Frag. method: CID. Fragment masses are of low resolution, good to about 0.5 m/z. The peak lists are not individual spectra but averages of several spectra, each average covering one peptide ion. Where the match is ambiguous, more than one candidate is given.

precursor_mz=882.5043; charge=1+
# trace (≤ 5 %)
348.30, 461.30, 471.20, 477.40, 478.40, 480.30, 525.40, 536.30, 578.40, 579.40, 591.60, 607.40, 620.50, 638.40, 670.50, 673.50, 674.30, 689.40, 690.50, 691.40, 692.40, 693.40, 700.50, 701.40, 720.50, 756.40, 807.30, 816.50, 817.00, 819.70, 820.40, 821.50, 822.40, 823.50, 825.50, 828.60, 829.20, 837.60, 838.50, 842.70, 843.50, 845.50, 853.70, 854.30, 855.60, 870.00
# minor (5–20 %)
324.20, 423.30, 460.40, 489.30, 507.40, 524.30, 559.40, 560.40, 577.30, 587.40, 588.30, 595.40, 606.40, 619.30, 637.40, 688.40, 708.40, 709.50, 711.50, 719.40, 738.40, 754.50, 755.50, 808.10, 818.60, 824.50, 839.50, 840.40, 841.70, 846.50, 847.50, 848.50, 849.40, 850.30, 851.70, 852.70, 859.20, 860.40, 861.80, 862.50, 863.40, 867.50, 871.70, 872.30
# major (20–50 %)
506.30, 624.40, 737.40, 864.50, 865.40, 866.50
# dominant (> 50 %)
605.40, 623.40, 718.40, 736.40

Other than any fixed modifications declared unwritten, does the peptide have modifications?
Negative.

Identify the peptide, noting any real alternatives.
{"GHEVTVLK": "99%"}

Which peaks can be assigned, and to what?
460.40	y4+
461.30	y4+ iso1
506.30	b5-H2O+
507.40	b5-H2O+ iso1
524.30	b5+
525.40	b5+ iso1
559.40	y5+
560.40	y5+ iso1
605.40	b6-H2O+
606.40	b6-H2O+ iso1
623.40	b6+
624.40	b6+ iso1
688.40	y6+
689.40	y6+ iso1
708.40	a7+
718.40	b7-H2O+
719.40	b7-H2O+ iso1
736.40	b7+
737.40	b7+ iso1
864.50	precursor-H2O+

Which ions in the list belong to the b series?
b5, b6 and b7.